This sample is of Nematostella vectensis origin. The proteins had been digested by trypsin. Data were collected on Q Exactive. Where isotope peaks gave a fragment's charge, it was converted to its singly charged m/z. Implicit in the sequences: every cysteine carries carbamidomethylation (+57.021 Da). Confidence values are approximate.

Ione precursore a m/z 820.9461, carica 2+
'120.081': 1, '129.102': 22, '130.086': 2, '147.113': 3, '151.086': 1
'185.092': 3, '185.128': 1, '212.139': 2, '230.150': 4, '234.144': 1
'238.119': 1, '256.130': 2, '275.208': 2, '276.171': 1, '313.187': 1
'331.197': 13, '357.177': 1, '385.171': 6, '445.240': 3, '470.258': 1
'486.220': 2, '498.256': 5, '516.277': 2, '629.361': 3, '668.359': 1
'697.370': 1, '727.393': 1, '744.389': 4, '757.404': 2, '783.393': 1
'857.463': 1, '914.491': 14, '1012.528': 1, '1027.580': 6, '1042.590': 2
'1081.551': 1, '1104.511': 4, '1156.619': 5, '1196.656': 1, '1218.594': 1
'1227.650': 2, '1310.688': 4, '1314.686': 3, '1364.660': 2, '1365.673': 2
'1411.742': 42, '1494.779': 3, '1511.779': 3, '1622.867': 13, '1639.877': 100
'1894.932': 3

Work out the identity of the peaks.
[(129.102, "y1-H2O"), (130.086, "y1-NH3"), (147.113, "y1"), (185.092, "internal PS"), (185.128, "internal LA"), (212.139, "b2-H2O"), (230.150, "b2"), (234.144, "y2"), (238.119, "internal PSA-H2O"), (256.130, "internal PSA"), (313.187, "y3-H2O"), (331.197, "y3"), (357.177, "internal TPSA"), (385.171, "internal PSAE"), (445.240, "y4"), (498.256, "b10-NH3++"), (516.277, "y5"), (629.361, "y6"), (697.370, "y14-H2O++"), (727.393, "b7"), (744.389, "y7"), (914.491, "y9"), (1012.528, "b10"), (1027.580, "y10"), (1156.619, "y11"), (1196.656, "b12"), (1227.650, "y12"), (1310.688, "b13"), (1314.686, "y13"), (1411.742, "y14"), (1494.779, "b15")]

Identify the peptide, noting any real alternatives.
KTPSAEIGIDLANPSK
ID confidence: 99%

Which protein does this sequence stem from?
Uncharacterized protein (NEMVEDRAFT_v1g236748, A7RYG0), residues 239 to 254.

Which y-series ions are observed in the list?
y1, y2, y3, y4, y5, y6, y7, y9, y10, y11, y12, y13 and y14.

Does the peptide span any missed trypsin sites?
1 found, after K1.

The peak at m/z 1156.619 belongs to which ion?
m/z 1156.619: y11, the last 11 residues (EIGIDLANPSK), charge 1+.